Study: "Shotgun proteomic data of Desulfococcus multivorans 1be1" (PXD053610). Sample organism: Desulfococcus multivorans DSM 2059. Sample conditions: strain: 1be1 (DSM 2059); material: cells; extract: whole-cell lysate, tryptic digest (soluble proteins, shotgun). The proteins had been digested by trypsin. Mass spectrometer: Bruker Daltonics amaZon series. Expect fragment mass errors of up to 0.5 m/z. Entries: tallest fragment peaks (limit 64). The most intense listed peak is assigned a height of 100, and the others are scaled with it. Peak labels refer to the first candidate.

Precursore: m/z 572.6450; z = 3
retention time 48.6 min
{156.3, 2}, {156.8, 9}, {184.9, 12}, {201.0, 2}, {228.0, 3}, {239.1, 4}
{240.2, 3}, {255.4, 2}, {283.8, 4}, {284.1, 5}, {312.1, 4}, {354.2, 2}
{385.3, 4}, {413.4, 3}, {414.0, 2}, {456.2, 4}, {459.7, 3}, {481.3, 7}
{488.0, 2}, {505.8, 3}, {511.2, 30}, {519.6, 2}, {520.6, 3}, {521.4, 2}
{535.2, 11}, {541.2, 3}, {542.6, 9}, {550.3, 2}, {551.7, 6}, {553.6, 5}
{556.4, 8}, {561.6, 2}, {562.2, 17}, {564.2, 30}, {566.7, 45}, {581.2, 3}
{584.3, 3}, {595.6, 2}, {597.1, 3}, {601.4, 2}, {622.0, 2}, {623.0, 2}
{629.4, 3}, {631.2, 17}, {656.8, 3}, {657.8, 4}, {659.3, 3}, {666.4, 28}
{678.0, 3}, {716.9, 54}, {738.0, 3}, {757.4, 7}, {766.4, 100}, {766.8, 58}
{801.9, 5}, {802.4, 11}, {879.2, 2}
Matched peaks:
mz,ion
184.9,b2
284.1,b3
385.3,b4
456.2,b5
511.2,y15^3
535.2,y16^3
556.4,a6
584.3,b6
631.2,y12^2
666.4,y13^2
716.9,y14^2
766.4,y15^2
802.4,y16^2
Likeliest peptide: LAVTAQSSGLDESGRPK
Reliability: 0.90
Monoisotopic mass: 1714.8850 Da
Backbone bonds with an ion: 6 of 16
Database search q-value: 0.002
Organism: Desulfococcus multivorans
Observed mass: 1714.913 Da
Order not shown by the fragments: S7-K17